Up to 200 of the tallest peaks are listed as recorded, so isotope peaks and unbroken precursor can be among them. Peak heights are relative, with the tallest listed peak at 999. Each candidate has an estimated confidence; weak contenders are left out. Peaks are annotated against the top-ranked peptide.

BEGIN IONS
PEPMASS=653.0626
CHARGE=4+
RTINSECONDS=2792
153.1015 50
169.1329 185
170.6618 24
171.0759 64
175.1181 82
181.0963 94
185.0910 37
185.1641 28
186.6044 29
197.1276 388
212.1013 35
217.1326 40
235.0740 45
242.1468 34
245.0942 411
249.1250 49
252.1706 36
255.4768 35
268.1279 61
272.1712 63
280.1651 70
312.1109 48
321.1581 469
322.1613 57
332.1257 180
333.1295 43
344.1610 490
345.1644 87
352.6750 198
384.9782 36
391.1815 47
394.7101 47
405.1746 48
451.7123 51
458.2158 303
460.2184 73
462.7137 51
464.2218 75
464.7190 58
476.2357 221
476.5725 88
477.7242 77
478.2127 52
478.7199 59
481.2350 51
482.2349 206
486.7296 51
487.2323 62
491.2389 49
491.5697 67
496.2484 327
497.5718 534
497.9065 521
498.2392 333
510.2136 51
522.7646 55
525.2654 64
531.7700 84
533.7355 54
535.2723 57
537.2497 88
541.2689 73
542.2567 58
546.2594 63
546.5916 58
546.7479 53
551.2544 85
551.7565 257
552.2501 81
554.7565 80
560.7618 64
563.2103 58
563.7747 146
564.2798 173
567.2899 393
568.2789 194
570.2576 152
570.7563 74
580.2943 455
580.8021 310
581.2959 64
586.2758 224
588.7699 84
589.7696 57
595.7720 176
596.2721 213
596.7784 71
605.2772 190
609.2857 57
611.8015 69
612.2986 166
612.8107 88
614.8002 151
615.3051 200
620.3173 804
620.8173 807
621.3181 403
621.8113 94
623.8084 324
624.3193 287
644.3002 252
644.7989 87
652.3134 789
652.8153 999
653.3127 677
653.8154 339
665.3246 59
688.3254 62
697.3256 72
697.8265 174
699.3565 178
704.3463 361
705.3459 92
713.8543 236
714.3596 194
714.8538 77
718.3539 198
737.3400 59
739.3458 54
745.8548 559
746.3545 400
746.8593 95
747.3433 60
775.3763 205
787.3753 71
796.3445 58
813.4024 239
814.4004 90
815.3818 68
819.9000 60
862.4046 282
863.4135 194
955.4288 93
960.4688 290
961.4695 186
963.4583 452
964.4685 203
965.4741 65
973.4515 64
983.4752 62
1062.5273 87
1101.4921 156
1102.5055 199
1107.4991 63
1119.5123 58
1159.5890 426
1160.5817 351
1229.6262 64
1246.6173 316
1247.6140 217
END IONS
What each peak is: 175.1181 y1 | 496.2484 y4 | 567.2899 y5 | 704.3463 y6 | 352.6750 y6²⁺ | 775.3763 y7 | 862.4046 y8 | 963.4583 y9 | 482.2349 y9²⁺ | 1062.5273 y10 | 531.7700 y10²⁺ | 1159.5890 y11 | 580.2943 y11²⁺ | 1246.6173 y12 | 623.8084 y12²⁺ | 697.3256 y13²⁺ | 745.8548 y14²⁺ | 497.5718 y14³⁺ | 486.7296 b8²⁺ | 1119.5123 b9 | 321.1581 y2-NH3 | 344.1610 y6-NH3²⁺ | 522.7646 y10-H2O²⁺ | 614.8002 y12-H2O²⁺ | 615.3051 y12-NH3²⁺ | 665.3246 y13-CH4SO²⁺ | 688.3254 y13-H2O²⁺ | 713.8543 y14-CH4SO²⁺ | 737.3400 y14-NH3²⁺ | 464.2218 b4-NH3 | 955.4288 b8-NH3 | 477.7242 b8-H2O²⁺ | 478.2127 b8-NH3²⁺ | 1101.4921 b9-H2O | 1102.5055 b9-NH3 | 551.2544 b9-H2O²⁺ | 551.7565 b9-NH3²⁺ | 815.3818 b14-NH3²⁺ | 169.1329 int(PV-CO) | 185.0910 int(SP) | 197.1276 int(PV) | 235.0740 int(M(+15.99)S) | 245.0942 int(PM(+15.99)) | 332.1257 int(PM(+15.99)S) | 322.1613 y2-NH3 iso1 | 333.1295 int(PM(+15.99)S) iso1 | 487.2323 b8²⁺ iso1 | 497.9065 y14³⁺ iso1 | 498.2392 y14³⁺ iso2 | 705.3459 y6 iso1 | 714.3596 y14-CH4SO²⁺ iso1 | 746.3545 y14²⁺ iso1 | 746.8593 y14²⁺ iso2 | 863.4135 y8 iso1 | 964.4685 y9 iso1 | 965.4741 y9 iso2 | 1247.6140 y12 iso1
Best candidate: QSHKYQAEFPM(+15.99)SPVTSAHAGTYR [99%]
Mods: oxidation on M11
Precursor mass error: +3.2 ppm
Intensity explained: 47%
Species: Homo sapiens
Measured neutral mass: 2608.221 Da

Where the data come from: Organism of origin: Homo sapiens. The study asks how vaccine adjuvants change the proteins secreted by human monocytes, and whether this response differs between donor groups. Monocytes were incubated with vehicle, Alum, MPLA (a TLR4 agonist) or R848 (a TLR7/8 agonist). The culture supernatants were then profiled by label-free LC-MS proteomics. Sample conditions: material: monocyte culture supernatant (secretome); method: SDS-PAGE in-gel digest, nanoLC-MS/MS Q Exactive HCD, label-free. Protein digestion was performed with trypsin. Fragmentation = HCD.